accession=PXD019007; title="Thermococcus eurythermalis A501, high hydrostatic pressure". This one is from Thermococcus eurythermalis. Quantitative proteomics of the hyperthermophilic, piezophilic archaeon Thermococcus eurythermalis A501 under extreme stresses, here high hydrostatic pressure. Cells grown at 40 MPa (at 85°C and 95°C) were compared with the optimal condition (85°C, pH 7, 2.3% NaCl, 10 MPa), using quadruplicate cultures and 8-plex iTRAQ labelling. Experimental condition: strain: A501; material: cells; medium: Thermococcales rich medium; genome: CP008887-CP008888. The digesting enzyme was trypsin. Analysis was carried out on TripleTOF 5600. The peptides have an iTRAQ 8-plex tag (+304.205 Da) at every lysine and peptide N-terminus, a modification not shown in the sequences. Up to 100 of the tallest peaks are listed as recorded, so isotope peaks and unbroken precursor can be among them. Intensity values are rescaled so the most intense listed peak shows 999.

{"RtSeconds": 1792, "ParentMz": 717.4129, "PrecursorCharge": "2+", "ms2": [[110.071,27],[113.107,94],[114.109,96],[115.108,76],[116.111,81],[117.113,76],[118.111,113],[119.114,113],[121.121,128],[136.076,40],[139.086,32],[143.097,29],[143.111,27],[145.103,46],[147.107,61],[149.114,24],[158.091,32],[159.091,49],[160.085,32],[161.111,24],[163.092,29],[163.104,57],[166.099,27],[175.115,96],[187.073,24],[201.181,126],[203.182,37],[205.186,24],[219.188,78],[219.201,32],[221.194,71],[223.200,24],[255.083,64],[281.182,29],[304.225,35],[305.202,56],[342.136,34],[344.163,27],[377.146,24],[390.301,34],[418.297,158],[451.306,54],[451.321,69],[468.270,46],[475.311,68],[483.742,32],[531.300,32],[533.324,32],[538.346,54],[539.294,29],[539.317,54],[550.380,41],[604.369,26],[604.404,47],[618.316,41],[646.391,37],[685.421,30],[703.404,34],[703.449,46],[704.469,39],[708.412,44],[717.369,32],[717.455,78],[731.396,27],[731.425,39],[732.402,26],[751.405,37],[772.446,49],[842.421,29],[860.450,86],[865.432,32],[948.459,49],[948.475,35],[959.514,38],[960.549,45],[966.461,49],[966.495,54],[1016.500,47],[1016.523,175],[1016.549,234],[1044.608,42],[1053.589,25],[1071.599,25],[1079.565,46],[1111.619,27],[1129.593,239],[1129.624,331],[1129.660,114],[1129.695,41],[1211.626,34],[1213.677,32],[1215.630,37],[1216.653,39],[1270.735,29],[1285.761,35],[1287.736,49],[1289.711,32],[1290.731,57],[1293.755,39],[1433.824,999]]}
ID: LGVELSGLGER
Posterior probability: 99%
Modified residues: only the fixed ones | Chemical formula: C55[13C]7H108N17[15N]O20 | Theoretical neutral mass: 1432.8192 Da | Precursor mass error: -5.6 ppm | Intensity explained: 42% | Protein: Multidrug ABC transporter ATP-binding protein (TEU_00315, A0A097QR09) | Protein positions: 117-127 | Precursor neutral mass: 1432.811 Da | Residues the ladder does not order: S6-G7, L8-E10
Fragment annotation: [(175.12, "y1"), (618.32, "y6"), (731.40, "y7"), (860.45, "y8"), (959.51, "y9"), (1016.55, "y10"), (418.30, "b1"), (475.31, "b2"), (960.55, "b7"), (158.09, "y1-NH3"), (344.16, "y3-NH3"), (842.42, "y8-H2O"), (685.42, "b4-H2O"), (390.30, "a1"), (708.41, "parent-H2O++"), (1433.82, "parent"), (113.11, "reporter"), (114.11, "reporter"), (115.11, "reporter"), (116.11, "reporter"), (117.11, "reporter"), (118.11, "reporter"), (119.11, "reporter"), (121.12, "reporter"), (732.40, "y7 M+1")]